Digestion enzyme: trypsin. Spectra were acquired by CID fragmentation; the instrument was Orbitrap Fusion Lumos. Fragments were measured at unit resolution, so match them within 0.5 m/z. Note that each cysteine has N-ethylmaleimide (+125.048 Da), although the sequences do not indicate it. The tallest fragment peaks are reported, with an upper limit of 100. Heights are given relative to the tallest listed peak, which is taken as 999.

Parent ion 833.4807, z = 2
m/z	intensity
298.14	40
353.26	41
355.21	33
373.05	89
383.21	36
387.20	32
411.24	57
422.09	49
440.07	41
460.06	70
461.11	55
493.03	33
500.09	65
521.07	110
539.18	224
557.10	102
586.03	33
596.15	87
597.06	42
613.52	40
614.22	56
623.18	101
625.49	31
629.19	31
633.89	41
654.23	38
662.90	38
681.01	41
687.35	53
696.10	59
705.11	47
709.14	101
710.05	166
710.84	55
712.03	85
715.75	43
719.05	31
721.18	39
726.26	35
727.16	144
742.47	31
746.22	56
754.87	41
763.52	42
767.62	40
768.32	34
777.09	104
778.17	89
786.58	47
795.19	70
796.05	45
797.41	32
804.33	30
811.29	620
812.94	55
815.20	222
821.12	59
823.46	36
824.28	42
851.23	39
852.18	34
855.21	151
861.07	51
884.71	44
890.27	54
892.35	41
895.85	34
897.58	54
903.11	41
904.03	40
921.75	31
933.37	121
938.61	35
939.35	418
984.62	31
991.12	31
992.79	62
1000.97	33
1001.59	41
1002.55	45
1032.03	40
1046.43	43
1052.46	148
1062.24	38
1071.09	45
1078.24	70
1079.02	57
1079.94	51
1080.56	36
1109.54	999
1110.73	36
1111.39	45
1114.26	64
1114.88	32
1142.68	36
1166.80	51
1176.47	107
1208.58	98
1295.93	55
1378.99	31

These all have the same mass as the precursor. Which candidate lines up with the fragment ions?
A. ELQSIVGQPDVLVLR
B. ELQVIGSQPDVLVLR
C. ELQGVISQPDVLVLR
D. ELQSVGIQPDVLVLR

Option D: ELQSVGIQPDVLVLR.

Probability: 99%
Assignments:
1109.54	y10
811.29	y7
939.35	y8
539.18	b5-H2O
855.21	b8
1052.46	y9
727.16	b7
557.10	b5
709.14	b7-H2O
1208.58	y11
596.15	b6-H2O
500.09	y4
614.22	b6
440.07	b4-H2O
1110.73	y10 13C
387.20	y3